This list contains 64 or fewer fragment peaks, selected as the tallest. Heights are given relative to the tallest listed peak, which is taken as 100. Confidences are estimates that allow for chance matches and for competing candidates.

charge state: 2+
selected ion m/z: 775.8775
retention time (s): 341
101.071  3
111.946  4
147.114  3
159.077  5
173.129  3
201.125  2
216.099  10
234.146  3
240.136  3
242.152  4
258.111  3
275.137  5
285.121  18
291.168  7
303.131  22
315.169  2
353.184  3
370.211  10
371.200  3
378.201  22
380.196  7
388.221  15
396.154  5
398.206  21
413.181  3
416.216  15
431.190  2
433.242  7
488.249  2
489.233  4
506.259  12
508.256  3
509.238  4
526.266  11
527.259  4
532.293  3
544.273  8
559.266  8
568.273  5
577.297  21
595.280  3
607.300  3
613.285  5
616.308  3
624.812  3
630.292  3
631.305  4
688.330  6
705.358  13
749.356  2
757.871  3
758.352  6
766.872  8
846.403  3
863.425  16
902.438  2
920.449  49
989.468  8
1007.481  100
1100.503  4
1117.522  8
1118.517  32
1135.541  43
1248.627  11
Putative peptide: TGGSLQSGSAQAQSGSK
Confidence: high
Mods: none
Molecular formula: C60H103N21O27
Backbone bonds with an ion: 14 of 16
Neutral mass: 1549.740 Da
Stretches of unproven order: T1-G2, S9-A10
Fragment ions: 1007.481 is y11, 920.449 is y10, 1135.541 is y12, 1118.517 is y12-NH3, 378.201 is y4, 303.131 is b4, 577.297 is y6, 398.206 is b5-H2O, 285.121 is b4-H2O, 863.425 is y9, 416.216 is b5, 388.221 is a5, 705.358 is y7, 506.259 is y5, 526.266 is b6-H2O, 1248.627 is y13, 216.099 is b3, 544.273 is b6, 766.872 is precursor-H2O 2+, 559.266 is y12-H2O 2+, 989.468 is y11-H2O, 1117.522 is y12-H2O, 291.168 is y3, 688.330 is b8, 275.137 is a4, 159.077 is b2, 568.273 is y12 2+, 631.305 is b7, 489.233 is y5-NH3, 242.152 is int(LQ), 234.146 is y2, 147.114 is y1, 101.071 is immonium Q, 173.129 is int(SL-CO), 846.403 is b10, 624.812 is y13 2+, 616.308 is y13-NH3 2+, 201.125 is int(SL), 902.438 is y10-H2O, 315.169 is int(GGSL), 488.249 is y5-H2O

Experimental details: Sample organism: Acididesulfobacillus acetoxydans. Acididesulfobacillus acetoxydans, an acidophilic sulfate reducer, was grown with nitrate or sulfate as electron acceptor to find enzymes of dissimilatory nitrate reduction to ammonium. Comparative proteomics of four biological replicates per condition was performed. Sample details: strain: DSM 29876; material: cells; medium: anoxic basal medium with glycerol and yeast extract; time: mid-exponential phase; treatment: nitrate as electron acceptor (20 mM nitrate). enzyme=trypsin. Instrument used: Orbitrap Exploris 480. Fragmentation used: HCD.